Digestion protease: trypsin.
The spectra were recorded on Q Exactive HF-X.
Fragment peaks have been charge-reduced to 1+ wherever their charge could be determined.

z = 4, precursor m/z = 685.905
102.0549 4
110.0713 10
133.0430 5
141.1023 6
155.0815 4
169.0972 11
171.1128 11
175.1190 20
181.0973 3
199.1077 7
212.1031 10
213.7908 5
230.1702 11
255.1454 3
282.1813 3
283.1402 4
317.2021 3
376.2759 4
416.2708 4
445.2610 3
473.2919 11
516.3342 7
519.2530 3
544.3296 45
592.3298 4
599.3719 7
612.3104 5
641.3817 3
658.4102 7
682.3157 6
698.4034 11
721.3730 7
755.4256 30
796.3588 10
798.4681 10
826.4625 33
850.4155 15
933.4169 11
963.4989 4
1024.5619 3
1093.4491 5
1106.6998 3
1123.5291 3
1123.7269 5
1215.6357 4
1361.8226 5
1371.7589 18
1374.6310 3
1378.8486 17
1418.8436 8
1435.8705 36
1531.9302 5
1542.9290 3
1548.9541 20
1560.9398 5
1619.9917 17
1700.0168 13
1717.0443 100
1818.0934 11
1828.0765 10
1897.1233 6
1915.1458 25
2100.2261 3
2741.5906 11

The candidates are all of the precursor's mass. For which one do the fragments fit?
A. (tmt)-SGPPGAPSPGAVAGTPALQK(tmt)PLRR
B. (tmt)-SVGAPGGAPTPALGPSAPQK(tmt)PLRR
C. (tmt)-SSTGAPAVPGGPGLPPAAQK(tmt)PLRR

Answer: B

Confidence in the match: 0.99
Marked peaks:
- y1, 175.1190
- y7, 1123.7269
- y10, 1378.8486
- y11, 1435.8705
- y12, 1548.9541
- y13, 1619.9917
- y14, 1717.0443
- y15, 1818.0934
- y16, 1915.1458
- y19, 2100.2261
- b1, 317.2021
- b2, 416.2708
- b3, 473.2919
- b4, 544.3296
- b5, 641.3817
- b6, 698.4034
- b7, 755.4256
- b8, 826.4625
- b10, 1024.5619
- y7-NH3, 1106.6998
- y10-NH3, 1361.8226
- y11-NH3, 1418.8436
- y12-NH3, 1531.9302
- y14-NH3, 1700.0168
- y16-H2O, 1897.1233
- a4, 516.3342
- a8, 798.4681
- int. AP-CO, 141.1023
- int. PG, 155.0815
- int. AP, 169.0972
- int. LG, 171.1128
- int. PT-H2O, 181.0973
- int. PT, 199.1077
- int. PGG, 212.1031
- int. PAL, 282.1813
- int. GAPG, 283.1402
- cleaved tag, 230.1702